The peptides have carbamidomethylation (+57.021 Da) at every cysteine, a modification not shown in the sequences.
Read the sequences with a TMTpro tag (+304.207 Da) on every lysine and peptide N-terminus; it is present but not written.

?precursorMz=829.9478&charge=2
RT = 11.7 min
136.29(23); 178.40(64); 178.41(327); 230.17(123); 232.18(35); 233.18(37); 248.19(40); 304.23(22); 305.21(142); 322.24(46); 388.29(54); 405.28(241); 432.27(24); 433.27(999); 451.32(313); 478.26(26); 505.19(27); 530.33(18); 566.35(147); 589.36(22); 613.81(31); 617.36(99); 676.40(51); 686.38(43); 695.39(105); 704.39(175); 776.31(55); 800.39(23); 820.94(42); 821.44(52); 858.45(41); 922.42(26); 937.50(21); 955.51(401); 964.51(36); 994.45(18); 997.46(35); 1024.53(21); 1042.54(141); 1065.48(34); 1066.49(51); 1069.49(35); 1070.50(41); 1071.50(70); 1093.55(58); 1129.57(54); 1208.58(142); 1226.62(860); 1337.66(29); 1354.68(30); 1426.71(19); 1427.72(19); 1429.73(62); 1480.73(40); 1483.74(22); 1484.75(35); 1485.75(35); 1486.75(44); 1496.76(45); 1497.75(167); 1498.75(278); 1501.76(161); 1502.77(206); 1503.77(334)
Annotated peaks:
451.32 → y_1 +K
566.35 → y_2 +D
695.39 → y_3 +E
858.45 → y_4 +Y
955.51 → y_5 +P
478.26 → y_5^2
1042.54 → y_6 +S
1129.57 → y_7 +S
1226.62 → y_8 +P
613.81 → y_8^2
433.27 → b_1 +Q
530.33 → b_2 +P
617.36 → b_3 +S
704.39 → b_4 +S
964.51 → b_6 +PY
1093.55 → b_7 +E
1208.58 → b_8 +D
937.50 → y_5-18
1024.53 → y_6-18
686.38 → b_4-18
405.28 → a_1
589.36 → a_3
676.40 → a_4
820.94 → precursor-18^2
821.44 → precursor-17^2
505.19 → PYED internal
305.21 → whole tag
Peptide: QPSSPYEDK [99%]
Modified residues: only the fixed ones; Monoisotopic mass: 1657.8808 Da; Mass error: +0.1 ppm; Intensity explained: 61%; Bond coverage: 8 of 8; Source protein: Serine/arginine repetitive matrix protein 2 (SRRM2, Q9UQ35); Protein positions: 330-338; Taxon: Homo sapiens; Stretches of unproven order: none

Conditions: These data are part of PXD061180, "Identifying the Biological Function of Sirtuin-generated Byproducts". This sample is of Homo sapiens origin. The sample: strain: HCT116; material: cell lysate; extract: soluble fraction after 48-58 °C heat gradient; multiplexed treatments: water control, O-acetyl-ADP-ribose, ADP-ribose, nicotinamide, NAD, AMP (1 mM each). The protease used was trypsin. Spectra were recorded on Orbitrap Fusion Lumos using HCD fragmentation.